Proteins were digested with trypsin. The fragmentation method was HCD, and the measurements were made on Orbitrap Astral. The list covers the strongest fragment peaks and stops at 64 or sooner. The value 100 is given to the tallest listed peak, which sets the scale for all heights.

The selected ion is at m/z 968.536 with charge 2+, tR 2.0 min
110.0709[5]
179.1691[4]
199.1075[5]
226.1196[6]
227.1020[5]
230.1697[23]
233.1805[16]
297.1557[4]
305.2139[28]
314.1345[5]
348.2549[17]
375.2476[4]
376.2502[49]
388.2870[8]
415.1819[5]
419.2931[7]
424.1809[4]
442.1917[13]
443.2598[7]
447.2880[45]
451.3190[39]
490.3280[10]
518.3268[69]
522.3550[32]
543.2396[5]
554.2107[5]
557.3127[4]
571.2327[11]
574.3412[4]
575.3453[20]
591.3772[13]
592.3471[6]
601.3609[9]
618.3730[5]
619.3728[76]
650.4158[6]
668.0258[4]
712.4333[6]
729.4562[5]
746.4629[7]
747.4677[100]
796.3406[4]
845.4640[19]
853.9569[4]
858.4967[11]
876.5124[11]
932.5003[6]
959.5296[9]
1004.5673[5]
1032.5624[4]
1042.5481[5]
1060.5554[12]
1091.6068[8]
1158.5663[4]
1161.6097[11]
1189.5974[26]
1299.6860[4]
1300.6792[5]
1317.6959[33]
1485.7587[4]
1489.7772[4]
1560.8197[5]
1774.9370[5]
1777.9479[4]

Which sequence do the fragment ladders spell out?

Precursor record: m/z 968.536 | charge 2+ | neutral mass 1935.057 Da.

y ladder, starting at 19.018 for water plus a proton, read from the C-terminus:
y1 451.3190: +432.3012 = K(+304.21)
y2 522.3550: +71.0360 = A
y3 650.4158: +128.0608 = Q
y4 747.4677: +97.0519 = P
y5 876.5124: +129.0447 = E
y6 1004.5673: +128.0549 = Q
y7 1091.6068: +87.0395 = S
y9 1317.6959: +226.0891 = a gap that fits E + P (order open)
y11 1489.7772: +172.0813 = a gap that fits A + T (order open)
y12 1560.8197: +71.0425 = A
What is left from the last y ion to MH+: 375.25 = A with the terminal +304.21

b series, N-terminal residue first, counted from a proton (1.007):
b1 376.2502: +375.2429 = A with the terminal +304.21
b2 447.2880: +71.0378 = A
b3 518.3268: +71.0388 = A
b4 619.3728: +101.0460 = T
b6 845.4640: +226.0912 = a gap that fits E + P (order open)
b7 932.5003: +87.0363 = S
b8 1060.5554: +128.0551 = Q
b9 1189.5974: +129.0420 = E
b 1485.7587: +296.1613 = a gap, not read here
From: last b ion; to: whole peptide (MH+ - H2O); difference: 432.30 = K(+304.21)

Partial sequence: [TMTpro]-AAAT[226.0912 Da]SQEPQAK[TMTpro].

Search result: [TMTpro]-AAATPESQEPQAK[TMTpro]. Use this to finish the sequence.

PE accounts for the 226.0912 gap (calc. 226.095).
Whole peptide: calculated 1935.056 Da, measured 1935.057.

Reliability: very strong
What each peak is: 199.11 [internal TP]; 226.12 [internal PQ]; 227.10 [internal PE]; 297.16 [internal PQA]; 305.21 [tag ion]; 314.13 [internal PES]; 348.25 [a1]; 376.25 [b1]; 415.18 [internal TPES]; 419.29 [a2]; 442.19 [internal PESQ]; 447.29 [b2]; 451.32 [y1]; 490.33 [a3]; 518.33 [b3]; 522.36 [y2]; 571.23 [internal PESQE]; 591.38 [a4]; 601.36 [b4-18]; 619.37 [b4]; 650.42 [y3]; 729.46 [y4-18]; 747.47 [y4]; 845.46 [b6]; 858.50 [y5-18]; 876.51 [y5]; 932.50 [b7]; 959.53 [parent-18^2]; 1004.57 [y6]; 1032.56 [a8]; 1042.55 [b8-18]; 1060.56 [b8]; 1091.61 [y7]; 1161.61 [a9]; 1189.60 [b9]; 1299.69 [y9-18]; 1300.68 [y9-17]; 1317.70 [y9]; 1485.76 [b12]; 1489.78 [y11]; 1560.82 [y12]